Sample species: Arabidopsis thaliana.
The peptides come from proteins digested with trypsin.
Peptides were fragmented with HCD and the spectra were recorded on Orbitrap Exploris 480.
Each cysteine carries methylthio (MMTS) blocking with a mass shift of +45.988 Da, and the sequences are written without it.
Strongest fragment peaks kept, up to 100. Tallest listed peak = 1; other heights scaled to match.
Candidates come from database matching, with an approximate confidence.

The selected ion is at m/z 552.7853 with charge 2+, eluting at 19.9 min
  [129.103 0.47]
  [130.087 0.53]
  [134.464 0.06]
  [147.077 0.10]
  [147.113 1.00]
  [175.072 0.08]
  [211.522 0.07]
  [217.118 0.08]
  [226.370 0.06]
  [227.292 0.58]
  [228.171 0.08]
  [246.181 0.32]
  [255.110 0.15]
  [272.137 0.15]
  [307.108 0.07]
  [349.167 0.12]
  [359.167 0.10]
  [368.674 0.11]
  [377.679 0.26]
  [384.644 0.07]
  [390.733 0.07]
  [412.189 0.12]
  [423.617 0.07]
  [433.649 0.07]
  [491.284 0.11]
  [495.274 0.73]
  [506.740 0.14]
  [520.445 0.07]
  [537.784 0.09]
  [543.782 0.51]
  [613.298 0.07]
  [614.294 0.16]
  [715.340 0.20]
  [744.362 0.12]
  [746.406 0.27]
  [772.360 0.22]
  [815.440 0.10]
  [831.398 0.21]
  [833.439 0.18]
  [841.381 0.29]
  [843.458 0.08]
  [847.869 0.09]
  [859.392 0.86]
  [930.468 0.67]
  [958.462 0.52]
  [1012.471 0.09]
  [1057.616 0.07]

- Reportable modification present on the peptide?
  No modifications to list.

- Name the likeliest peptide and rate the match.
  DRSPGTTGSVK (0.99)

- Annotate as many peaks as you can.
    129.10 y1-H2O
  130.09 y1-NH3
  147.11 y1
  228.17 y2-H2O
  246.18 y2
  255.11 b2-NH3
  272.14 b2
  349.17 b7-H2O 2+
  359.17 b3
  377.68 b8-H2O 2+
  491.28 y5
  495.27 y10 2+
  543.78 parent-H2O 2+
  614.29 b6
  715.34 b7
  744.36 a8
  746.41 y8
  772.36 b8
  831.40 a9
  833.44 y9
  841.38 b9-H2O
  859.39 b9
  930.47 a10
  958.46 b10

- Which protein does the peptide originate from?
  3-isopropylmalate dehydratase large subunit, chloroplastic (IIL1, Q94AR8), residues 54 to 64 (shared; other genes: 2).